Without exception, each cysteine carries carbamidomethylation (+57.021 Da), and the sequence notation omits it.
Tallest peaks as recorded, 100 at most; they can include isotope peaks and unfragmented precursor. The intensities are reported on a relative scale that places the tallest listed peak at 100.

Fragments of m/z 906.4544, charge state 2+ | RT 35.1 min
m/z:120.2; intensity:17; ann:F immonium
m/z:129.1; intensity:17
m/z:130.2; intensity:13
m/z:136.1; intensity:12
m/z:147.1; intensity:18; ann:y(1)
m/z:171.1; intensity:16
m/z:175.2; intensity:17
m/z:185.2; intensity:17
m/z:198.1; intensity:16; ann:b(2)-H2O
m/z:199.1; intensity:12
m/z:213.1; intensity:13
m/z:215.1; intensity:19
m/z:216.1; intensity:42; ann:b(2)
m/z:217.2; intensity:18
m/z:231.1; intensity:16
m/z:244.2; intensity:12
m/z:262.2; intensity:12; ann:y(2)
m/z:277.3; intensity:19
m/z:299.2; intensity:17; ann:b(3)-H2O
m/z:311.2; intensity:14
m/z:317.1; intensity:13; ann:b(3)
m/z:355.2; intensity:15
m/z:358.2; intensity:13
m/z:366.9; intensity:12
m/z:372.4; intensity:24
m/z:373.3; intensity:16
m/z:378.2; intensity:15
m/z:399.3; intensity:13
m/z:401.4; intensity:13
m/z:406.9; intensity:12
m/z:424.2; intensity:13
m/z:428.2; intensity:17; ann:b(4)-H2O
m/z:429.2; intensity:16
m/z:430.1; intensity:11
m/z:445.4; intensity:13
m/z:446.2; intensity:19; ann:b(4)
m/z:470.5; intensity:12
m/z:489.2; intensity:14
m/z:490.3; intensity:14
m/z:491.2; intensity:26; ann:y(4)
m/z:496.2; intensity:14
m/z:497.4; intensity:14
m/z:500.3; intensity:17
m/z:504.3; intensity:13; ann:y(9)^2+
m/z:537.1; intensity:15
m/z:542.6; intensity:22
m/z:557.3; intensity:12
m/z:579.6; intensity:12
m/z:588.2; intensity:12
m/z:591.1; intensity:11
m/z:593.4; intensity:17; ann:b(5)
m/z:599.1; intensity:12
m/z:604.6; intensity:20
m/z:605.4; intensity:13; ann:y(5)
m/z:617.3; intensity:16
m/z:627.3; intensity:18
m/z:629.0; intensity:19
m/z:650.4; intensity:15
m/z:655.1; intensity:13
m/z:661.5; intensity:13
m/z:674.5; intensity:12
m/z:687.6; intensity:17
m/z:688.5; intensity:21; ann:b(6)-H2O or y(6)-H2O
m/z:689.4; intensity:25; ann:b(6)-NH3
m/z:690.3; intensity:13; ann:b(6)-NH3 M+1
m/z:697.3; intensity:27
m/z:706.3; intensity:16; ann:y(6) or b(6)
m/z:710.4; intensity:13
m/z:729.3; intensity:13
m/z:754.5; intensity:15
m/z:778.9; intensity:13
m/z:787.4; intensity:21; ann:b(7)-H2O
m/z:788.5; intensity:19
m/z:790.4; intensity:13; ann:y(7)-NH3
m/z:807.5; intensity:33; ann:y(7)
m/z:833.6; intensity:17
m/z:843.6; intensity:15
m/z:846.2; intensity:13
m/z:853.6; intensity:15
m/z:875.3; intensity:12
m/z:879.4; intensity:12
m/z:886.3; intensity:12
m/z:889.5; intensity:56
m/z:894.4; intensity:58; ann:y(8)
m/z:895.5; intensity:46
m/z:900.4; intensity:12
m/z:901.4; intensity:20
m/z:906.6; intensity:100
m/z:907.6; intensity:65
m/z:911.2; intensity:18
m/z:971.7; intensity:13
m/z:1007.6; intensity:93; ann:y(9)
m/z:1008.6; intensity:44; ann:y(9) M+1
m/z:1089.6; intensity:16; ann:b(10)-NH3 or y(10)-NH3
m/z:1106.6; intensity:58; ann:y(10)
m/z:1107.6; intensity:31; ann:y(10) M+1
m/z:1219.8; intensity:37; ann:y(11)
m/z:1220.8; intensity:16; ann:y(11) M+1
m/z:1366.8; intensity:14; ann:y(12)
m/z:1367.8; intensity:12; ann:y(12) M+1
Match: TNTEFLVLSTTNTQDK [almost certain]
Modifications: none; Elemental formula: C77H126N20O30; Calculated monoisotopic mass: 1810.8949 Da

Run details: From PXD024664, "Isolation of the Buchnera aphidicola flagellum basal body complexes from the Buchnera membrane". The material is from Buchnera aphidicola str. APS (Acyrthosiphon pisum). Recorded for this sample: strain: APS (symbiont of Acyrthosiphon pisum); material: Buchnera cells isolated from pea aphids; host: Acyrthosiphon pisum line LSR1, 4th instar. Digestion enzyme: trypsin. What were the spectra measured on? Orbitrap Fusion. Fragment tolerance: 0.5 m/z.